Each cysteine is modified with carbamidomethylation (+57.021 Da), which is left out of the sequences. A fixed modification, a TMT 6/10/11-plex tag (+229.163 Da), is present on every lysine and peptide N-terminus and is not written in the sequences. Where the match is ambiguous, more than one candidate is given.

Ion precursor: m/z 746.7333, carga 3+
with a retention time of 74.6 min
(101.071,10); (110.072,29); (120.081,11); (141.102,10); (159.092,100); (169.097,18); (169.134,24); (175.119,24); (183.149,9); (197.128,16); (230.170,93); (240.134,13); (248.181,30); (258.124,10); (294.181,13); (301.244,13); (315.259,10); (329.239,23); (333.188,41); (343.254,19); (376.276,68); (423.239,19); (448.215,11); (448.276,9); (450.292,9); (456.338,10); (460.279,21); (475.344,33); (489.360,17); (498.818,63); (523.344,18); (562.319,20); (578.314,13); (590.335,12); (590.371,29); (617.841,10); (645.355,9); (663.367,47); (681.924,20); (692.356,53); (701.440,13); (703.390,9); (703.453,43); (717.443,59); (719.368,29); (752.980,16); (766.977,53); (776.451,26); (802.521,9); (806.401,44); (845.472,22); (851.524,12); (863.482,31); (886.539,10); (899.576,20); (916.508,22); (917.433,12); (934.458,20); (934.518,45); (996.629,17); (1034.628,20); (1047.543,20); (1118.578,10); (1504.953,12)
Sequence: AFNTISAWALQSGTLDASR
Confidence: fairly confident, 90%
Molecular formula: C96[13C]4H157N26[15N]O31
Error: +6.1 ppm
Cleavages seen: 14 of 18
Species: Mus musculus
Measured neutral mass: 2237.178 Da
Order not fixed by the main ion series: A1-F2, G13-L15, A17-S18
What each peak is:
(101.071,10) immonium Q; (110.072,29) unassigned; (120.081,11) immonium F; (141.102,10) unassigned; (159.092,100) immonium W; (169.097,18) unassigned; (169.134,24) unassigned; (175.119,24) y1; (183.149,9) unassigned; (197.128,16) unassigned; (230.170,93) whole tag; (240.134,13) unassigned; (248.181,30) unassigned; (258.124,10) unassigned; (294.181,13) unassigned; (301.244,13) unassigned; (315.259,10) unassigned; (329.239,23) unassigned; (333.188,41) y3; (343.254,19) unassigned; (376.276,68) unassigned; (423.239,19) unassigned; (448.215,11) y4; (448.276,9) b2; (450.292,9) unassigned; (456.338,10) unassigned; (460.279,21) unassigned; (475.344,33) unassigned; (489.360,17) unassigned; (498.818,63) unassigned; (523.344,18) unassigned; (562.319,20) b3; (578.314,13) unassigned; (590.335,12) unassigned; (590.371,29) unassigned; (617.841,10) unassigned; (645.355,9) b4-H2O; (663.367,47) b4; (681.924,20) unassigned; (692.356,53) unassigned; (701.440,13) unassigned; (703.390,9) unassigned; (703.453,43) unassigned; (717.443,59) unassigned; (719.368,29) y7; (752.980,16) unassigned; (766.977,53) unassigned; (776.451,26) b5; (802.521,9) unassigned; (806.401,44) y8; (845.472,22) b6-H2O; (851.524,12) unassigned; (863.482,31) b6; (886.539,10) unassigned; (899.576,20) unassigned; (916.508,22) b7-H2O; (917.433,12) y9-NH3; (934.458,20) y9; (934.518,45) b7; (996.629,17) unassigned; (1034.628,20) unassigned; (1047.543,20) y10; (1118.578,10) y11; (1504.953,12) unassigned

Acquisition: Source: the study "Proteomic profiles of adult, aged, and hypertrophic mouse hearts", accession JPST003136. Sample origin: Mus musculus. Experimental condition: strain: C57BL/6J; material: heart left ventricle. Proteolytic enzyme: trypsin. The mass spectrometer used was Q Exactive, with HCD as the fragmentation method.